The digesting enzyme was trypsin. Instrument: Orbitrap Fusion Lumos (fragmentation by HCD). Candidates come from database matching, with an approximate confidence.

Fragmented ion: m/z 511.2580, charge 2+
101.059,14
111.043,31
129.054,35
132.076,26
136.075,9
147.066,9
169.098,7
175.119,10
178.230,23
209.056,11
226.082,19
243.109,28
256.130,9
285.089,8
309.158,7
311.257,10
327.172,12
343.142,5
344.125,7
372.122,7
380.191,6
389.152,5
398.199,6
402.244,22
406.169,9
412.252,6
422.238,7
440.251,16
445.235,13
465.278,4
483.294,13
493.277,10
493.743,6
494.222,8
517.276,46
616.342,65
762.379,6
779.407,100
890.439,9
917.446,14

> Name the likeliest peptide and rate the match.
NQYVDQVR (very strong)

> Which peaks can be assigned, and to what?
136.08 [imm(Y)], 175.12 [y1], 226.08 [b2-NH3], 243.11 [b2], 389.15 [b3-NH3], 402.24 [y3], 406.17 [b3], 445.24 [y7-H2O++], 517.28 [y4], 616.34 [y5], 762.38 [y6-NH3], 779.41 [y6], 890.44 [y7-NH3]

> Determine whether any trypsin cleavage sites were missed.
Missed sites: 0.

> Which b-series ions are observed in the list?
b2 and b3.